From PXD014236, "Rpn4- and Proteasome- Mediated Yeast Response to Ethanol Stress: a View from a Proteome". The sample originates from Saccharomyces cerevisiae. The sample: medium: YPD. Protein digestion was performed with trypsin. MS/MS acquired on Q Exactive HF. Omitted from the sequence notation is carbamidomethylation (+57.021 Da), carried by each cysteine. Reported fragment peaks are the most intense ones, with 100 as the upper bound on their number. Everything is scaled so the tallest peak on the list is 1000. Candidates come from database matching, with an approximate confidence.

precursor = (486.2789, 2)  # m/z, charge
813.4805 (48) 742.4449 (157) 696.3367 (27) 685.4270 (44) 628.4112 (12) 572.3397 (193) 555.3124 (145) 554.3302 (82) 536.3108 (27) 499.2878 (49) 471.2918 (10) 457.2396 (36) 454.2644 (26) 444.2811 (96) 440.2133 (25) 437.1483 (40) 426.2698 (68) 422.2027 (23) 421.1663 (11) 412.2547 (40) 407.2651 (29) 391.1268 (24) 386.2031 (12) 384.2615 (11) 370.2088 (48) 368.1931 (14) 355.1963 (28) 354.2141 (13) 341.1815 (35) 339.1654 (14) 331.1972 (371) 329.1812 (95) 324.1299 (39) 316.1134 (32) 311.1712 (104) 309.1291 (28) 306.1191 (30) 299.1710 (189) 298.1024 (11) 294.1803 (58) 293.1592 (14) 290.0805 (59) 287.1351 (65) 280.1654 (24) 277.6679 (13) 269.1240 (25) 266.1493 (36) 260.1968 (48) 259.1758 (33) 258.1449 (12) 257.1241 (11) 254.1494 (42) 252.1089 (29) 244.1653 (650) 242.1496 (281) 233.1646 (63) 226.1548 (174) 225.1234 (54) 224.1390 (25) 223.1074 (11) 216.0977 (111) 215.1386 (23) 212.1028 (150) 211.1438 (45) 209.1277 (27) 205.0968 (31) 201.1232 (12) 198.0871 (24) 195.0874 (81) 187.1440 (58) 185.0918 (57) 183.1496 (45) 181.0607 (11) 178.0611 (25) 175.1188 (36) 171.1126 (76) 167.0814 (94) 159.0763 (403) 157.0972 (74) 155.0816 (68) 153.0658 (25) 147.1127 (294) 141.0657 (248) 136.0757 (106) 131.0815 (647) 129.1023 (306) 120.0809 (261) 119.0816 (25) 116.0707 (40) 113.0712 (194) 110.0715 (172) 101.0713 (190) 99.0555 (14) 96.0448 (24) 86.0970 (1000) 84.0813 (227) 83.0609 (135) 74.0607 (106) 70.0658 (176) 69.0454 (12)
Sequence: ASAGIQLSPK, probability 99%
Molecular formula: C42H74N12O14
Share of listed intensity explained: 72%
Cleavages seen: 8 of 9
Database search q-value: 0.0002
Order not fixed by the main ion series: A1-S2
Annotated peaks:
70.0658	immonium P
84.0813	immonium K-NH3
86.0970	immonium L/I
101.0713	immonium Q
129.1023	y1-H2O+
131.0815	a2+
141.0657	b2-H2O+
147.1127	y1+
157.0972	SP-CO internal
159.0763	b2+
167.0814	SP-H2O internal
171.1126	GI internal
185.0918	SP internal
198.0871	SAG-H2O internal
201.1232	LS internal
212.1028	b3-H2O+
216.0977	SAG internal
226.1548	y2-H2O+
242.1496	IQ internal
244.1653	y2+
269.1240	b4-H2O+
277.6679	y5-H2O++
287.1351	b4+
299.1710	GIQ internal
311.1712	QLS-H2O internal
329.1812	QLS internal
331.1972	y3+
370.2088	AGIQ internal
412.2547	GIQL internal
426.2698	y4-H2O+
444.2811	y4+
554.3302	y5-H2O+
555.3124	y5-NH3+
572.3397	y5+
685.4270	y6+
742.4449	y7+
813.4805	y8+